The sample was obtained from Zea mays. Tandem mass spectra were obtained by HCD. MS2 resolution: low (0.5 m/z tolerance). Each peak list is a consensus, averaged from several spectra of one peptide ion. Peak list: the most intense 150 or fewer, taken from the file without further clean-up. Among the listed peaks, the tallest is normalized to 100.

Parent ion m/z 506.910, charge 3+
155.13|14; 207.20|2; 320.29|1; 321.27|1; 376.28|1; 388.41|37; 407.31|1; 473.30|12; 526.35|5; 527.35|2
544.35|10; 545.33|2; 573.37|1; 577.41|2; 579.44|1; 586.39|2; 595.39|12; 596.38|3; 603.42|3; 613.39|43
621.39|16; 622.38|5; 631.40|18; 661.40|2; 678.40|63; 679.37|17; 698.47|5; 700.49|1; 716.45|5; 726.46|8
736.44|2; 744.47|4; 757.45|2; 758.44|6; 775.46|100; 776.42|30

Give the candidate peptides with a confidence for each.
HTSFASLPGMWER (0.99)

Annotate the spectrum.
y6++ (388.41), b4 (473.30), b5-H2O (526.35), b5-H2O isotope (527.35), b5 (544.35), b5 isotope (545.33), b6-H2O (613.39), y4 (621.39), y4 isotope (622.38), b6 (631.40), y5 (678.40), y5 isotope (679.37), b7-H2O (726.46), b7 (744.47), y6-NH3 (758.44), y6 (775.46), y6 isotope (776.42)

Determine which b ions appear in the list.
b4, b5, b6 and b7.